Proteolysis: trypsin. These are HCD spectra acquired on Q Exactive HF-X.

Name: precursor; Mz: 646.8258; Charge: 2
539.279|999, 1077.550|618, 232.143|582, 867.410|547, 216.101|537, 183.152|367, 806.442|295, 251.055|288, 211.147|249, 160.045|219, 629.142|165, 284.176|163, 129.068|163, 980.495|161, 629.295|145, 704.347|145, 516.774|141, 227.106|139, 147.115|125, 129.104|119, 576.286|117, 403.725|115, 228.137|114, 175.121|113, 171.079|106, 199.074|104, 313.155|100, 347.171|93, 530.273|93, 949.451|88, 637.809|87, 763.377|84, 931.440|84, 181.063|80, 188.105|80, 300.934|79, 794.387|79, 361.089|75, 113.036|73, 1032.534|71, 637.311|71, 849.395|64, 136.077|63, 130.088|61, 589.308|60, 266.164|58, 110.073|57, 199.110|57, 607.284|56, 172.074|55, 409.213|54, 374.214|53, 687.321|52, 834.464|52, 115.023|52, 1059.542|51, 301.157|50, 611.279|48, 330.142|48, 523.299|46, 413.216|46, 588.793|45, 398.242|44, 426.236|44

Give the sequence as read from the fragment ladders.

Precursor m/z 646.8258 at 2+ works out to 1291.637 Da neutral mass.

The y ions, taken from the C-terminus, build up from water plus a proton (19.018):
y1 147.115: +128.097 = K
y2 284.176: +137.061 = H
y3 413.216: +129.040 = E
y4 576.286: +163.070 = Y
y5 704.347: +128.061 = Q
y6 867.410: +163.063 = Y
y7 980.495: +113.085 = L/I
y8 1077.550: +97.055 = P
Gap from the last y ion to MH+: 215.09 = tentatively N + T, or Q + S, order unknown

For the b series, read from the N-terminus and start from a proton (1.007):
b2 216.101: +215.094 = tentatively N + T, or Q + S, order unknown
b3 313.155: +97.054 = P
b4 426.236: +113.081 = L/I
b5 589.308: +163.072 = Y

That gives {215.094}PLYQYEHK; these steps do not settle the rest. L = Leu or Ile.

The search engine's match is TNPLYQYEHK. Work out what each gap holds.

The gap of 215.094 is TN, calculated 215.091.
Calculated mass 1291.620 Da; observed 1291.637 Da.

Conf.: 99%
Peaks accounted for: 110.073 (imm H), 129.104 (y1-H2O), 130.088 (y1-NH3), 136.077 (imm Y), 147.115 (y1), 183.152 (internal-PL-CO), 188.105 (a2), 199.074 (b2-NH3), 211.147 (internal-PL), 216.101 (b2), 266.164 (y2-H2O), 284.176 (y2), 313.155 (b3), 374.214 (internal-PLY), 398.242 (a4), 409.213 (b4-NH3), 413.216 (y3), 426.236 (b4), 530.273 (y8-H2O^2), 539.279 (y8^2), 576.286 (y4), 589.308 (b5), 687.321 (y5-NH3), 704.347 (y5), 794.387 (internal-PLYQYE), 849.395 (y6-H2O), 867.410 (y6), 980.495 (y7), 1059.542 (y8-H2O), 1077.550 (y8)